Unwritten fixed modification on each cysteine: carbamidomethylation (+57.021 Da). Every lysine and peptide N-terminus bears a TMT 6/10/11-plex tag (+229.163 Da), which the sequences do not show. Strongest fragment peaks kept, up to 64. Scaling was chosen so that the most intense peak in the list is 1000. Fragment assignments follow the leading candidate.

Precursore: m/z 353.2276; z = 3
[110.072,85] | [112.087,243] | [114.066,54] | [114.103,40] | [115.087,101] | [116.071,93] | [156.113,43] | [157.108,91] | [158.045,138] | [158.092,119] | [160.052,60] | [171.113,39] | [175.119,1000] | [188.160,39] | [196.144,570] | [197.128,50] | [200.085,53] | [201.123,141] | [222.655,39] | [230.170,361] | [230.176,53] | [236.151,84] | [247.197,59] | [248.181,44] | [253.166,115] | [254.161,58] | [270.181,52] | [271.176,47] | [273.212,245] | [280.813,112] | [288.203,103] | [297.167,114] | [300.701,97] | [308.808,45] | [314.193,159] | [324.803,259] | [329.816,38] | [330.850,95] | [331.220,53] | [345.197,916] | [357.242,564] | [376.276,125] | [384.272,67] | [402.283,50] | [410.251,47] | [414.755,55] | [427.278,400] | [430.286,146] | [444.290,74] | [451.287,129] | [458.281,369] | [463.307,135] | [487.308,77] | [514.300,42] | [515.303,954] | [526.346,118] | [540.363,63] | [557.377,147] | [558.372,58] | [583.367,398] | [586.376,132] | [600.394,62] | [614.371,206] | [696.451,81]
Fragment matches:
y1 +R	175.119
y2 +R	331.220
y3^2+ +I	222.655
y5 +GV	600.394
y5^2+	300.701
y6^2+ +L	357.242
b1 +D	345.197
b2 +L	458.281
b3 +G	515.303
b4 +V	614.371
y1-H2O	157.108
y1-NH3	158.092
y2-NH3	314.193
y3-NH3	427.278
y4-NH3	526.346
y5-NH3	583.367
y6-NH3	696.451
a2	430.286
a3	487.308
a4	586.376
internal LG	171.113
internal LGV	270.181
immonium R-NH3	112.087
intact tag	230.170
Putative peptide: DLGVIRR
Estimated confidence: confident, 99%
Not ruled out: -
Monoisotopic mass: 1056.6607 Da
Precursor mass error: +0.3 ppm
Share of listed intensity explained: 63%
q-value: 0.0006
Taxon: Homo sapiens
Residues whose order the peaks leave open: none

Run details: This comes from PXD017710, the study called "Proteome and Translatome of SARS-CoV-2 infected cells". The analysed material came from Homo sapiens. Sample conditions: run type: fraction series; material: cells; fraction: 5. Peptides were generated by digestion with trypsin. Recorded with HCD fragmentation (instrument: Q Exactive HF).